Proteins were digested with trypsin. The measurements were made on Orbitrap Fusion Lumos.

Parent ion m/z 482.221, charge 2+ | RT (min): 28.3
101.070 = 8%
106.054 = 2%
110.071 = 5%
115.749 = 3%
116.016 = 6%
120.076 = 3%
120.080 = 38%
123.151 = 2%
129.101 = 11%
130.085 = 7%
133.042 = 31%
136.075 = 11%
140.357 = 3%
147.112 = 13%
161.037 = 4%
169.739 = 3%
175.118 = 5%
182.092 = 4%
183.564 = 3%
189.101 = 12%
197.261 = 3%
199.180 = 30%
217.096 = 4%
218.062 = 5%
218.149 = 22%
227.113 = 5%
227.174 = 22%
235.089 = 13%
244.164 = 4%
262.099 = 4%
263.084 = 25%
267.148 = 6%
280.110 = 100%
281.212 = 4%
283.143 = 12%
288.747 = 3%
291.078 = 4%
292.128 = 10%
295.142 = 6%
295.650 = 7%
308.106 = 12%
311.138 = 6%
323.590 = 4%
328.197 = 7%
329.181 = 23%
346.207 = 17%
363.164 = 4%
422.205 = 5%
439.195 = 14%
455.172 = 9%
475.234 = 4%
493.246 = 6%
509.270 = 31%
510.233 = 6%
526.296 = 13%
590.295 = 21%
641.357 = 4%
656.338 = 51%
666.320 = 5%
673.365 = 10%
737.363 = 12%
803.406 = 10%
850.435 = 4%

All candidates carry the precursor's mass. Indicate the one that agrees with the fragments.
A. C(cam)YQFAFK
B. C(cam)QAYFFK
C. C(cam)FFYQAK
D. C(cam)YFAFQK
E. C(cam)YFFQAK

C, namely C(cam)FFYQAK. Matched b and y ions by option: 2 for A, 2 for B, 8 for C, 2 for D and 4 for E.

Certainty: very strong, 99%
Fragment assignments: 147.11 y1 +K | 218.15 y2 +A | 346.21 y3 +Q | 509.27 y4 +Y | 656.34 y5 +F | 803.41 y6 +F | 308.11 b2 +C(cam)F | 455.17 b3 +F | 129.10 y1-H2O | 130.09 y1-NH3 | 328.20 y3-H2O | 329.18 y3-NH3 | 133.04 a1 | 280.11 a2 | 267.15 internal FF-CO | 283.14 internal FY-CO | 292.13 internal YQ | 295.14 internal FF | 311.14 internal FY | 363.16 internal YQA | 439.20 internal FYQ | 510.23 internal FYQA | 101.07 imm Q | 120.08 imm F | 136.08 imm Y